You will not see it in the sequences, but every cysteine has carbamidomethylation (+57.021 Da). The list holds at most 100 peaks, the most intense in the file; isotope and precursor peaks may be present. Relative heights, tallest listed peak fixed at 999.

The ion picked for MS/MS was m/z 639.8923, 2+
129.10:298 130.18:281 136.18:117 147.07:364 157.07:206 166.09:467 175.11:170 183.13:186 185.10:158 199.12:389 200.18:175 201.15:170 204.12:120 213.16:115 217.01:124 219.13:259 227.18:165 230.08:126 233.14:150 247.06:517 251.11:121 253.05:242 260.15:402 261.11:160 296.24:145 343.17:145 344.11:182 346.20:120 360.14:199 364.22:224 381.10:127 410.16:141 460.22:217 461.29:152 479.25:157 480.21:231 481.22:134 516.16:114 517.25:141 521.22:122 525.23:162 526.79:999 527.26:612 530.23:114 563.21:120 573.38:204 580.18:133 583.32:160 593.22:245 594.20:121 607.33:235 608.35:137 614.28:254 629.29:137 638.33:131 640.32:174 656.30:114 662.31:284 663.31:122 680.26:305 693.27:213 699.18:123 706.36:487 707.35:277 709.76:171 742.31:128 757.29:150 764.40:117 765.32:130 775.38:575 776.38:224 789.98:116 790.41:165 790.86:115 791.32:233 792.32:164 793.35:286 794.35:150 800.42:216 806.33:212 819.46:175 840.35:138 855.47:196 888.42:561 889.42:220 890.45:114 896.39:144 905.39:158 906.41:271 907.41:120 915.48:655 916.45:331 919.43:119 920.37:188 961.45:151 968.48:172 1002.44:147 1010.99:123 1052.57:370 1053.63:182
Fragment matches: 129.10 [y1-H2O], 147.07 [y1], 199.12 [a2], 227.18 [b2], 260.15 [y2], 346.20 [b3-H2O], 364.22 [b3], 460.22 [y4], 479.25 [b4], 526.79 [y9²⁺], 573.38 [y5], 583.32 [y10²⁺], 607.33 [b5], 706.36 [b6], 707.35 [b6 iso1], 800.42 [y7], 819.46 [b7], 888.42 [b8-H2O], 906.41 [b8], 907.41 [b8 iso1], 915.48 [y8], 916.45 [y8 iso1], 1052.57 [y9], 1053.63 [y9 iso1]
Shortlist:
#1 IIHDQVLSILK | 99%
Modifications: none
Monoisotopic mass: 1277.7707 Da
Intensity explained: 35%
Backbone bonds with an ion: 10 of 10
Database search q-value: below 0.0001
Protein: 3'(2'),5'-bisphosphate nucleotidase (Tery_1792, Q114M3)
Residues: 308-318
Taxon: Trichodesmium erythraeum
Neutral mass: 1277.770 Da
Order taken from the database: none

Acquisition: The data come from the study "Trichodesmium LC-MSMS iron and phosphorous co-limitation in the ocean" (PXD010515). The analysed material came from Trichodesmium erythraeum IMS101. Sample details: strain: IMS101. The digestion used trypsin. Tandem mass spectra were obtained on Orbitrap Fusion. Expect fragment mass errors of up to 0.5 m/z.